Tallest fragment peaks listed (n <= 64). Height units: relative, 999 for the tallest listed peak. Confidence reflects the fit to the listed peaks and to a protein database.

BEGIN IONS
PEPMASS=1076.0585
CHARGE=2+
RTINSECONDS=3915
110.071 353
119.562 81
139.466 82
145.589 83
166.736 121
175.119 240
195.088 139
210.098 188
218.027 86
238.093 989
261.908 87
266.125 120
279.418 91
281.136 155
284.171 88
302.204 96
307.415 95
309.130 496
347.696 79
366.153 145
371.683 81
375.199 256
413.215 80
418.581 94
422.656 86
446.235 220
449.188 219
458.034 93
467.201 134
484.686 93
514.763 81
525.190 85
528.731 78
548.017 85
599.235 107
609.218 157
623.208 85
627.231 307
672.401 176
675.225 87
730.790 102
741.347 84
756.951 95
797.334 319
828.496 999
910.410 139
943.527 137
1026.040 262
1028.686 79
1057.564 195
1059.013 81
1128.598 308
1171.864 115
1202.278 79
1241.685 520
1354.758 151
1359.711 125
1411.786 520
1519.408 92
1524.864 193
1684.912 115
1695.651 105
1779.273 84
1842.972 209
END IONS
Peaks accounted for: 175.119 is y1 +R | 375.199 is y3 +AE | 446.235 is y4 +A | 672.401 is y6 +LL | 828.496 is y8 +GV | 943.527 is y9 +D | 1057.564 is y10 +N | 1128.598 is y11 +A | 1241.685 is y12 +L | 1354.758 is y13 +I | 1411.786 is y14 +G | 1524.864 is y15 +L | 1684.912 is y16 +C(+57.02) | 1842.972 is y18 +GT | 1026.040 is y20 2+ +HA | 238.093 is b2 +(+43.01)-GH | 309.130 is b3 +A | 366.153 is b4 +G | 467.201 is b5 +T | 627.231 is b6 +C(+57.02) | 797.334 is b8 +LG | 910.410 is b9 +I | 449.188 is b5-H2O | 609.218 is b6-H2O | 210.098 is a2 | 281.136 is a3 | 599.235 is a6 | 266.125 is internal-HAG | 110.071 is imm. H
Ranking:
1. (+43.01)-GHAGTC(+57.02)LGILANDGVLLAAER (99%)
Explained intensity: 72%

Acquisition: Organism: Homo sapiens. Experimental condition: clinical group: histologically normal; time: adult; material: lung; extract: basic reversed-phase peptide fractionation; method: basic reversed-phase fractionation, LTQ Orbitrap Velos; fraction: 15. Method used for fragmentation: HCD.